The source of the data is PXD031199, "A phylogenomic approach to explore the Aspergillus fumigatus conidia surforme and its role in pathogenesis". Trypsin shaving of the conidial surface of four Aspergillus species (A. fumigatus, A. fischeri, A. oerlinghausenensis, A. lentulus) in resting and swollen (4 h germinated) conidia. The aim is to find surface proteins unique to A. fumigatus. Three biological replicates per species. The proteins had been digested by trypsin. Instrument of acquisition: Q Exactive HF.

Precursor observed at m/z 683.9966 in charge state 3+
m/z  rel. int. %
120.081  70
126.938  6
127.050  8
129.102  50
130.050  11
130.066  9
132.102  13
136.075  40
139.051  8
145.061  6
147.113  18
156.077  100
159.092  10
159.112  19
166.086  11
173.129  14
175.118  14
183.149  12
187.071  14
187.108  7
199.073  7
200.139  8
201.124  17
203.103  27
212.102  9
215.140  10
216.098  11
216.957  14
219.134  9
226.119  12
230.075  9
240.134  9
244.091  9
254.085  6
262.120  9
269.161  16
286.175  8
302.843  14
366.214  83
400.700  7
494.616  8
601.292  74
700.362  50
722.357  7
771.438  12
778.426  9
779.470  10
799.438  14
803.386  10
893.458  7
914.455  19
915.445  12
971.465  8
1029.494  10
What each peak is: 156.077 y1, 269.161 y2, 366.214 y3, 778.426 y7, 893.458 y8, 601.292 b5, 700.362 b6, 799.438 b7, 914.455 b8, 971.465 b9, 771.438 a7, 230.075 int(DGG), 244.091 int(GGE)
Candidate peptides:
1. SRELDVVDGGEDGQNIPLH 99%
PTMs: none
Molecular formula: C85H136N26O33
Precursor mass error: -4.1 ppm
Matched intensity: 42%
Backbone bonds with an ion: 10 of 18
Residues the ladder does not order: S1-D5, G10-E11, G13-I16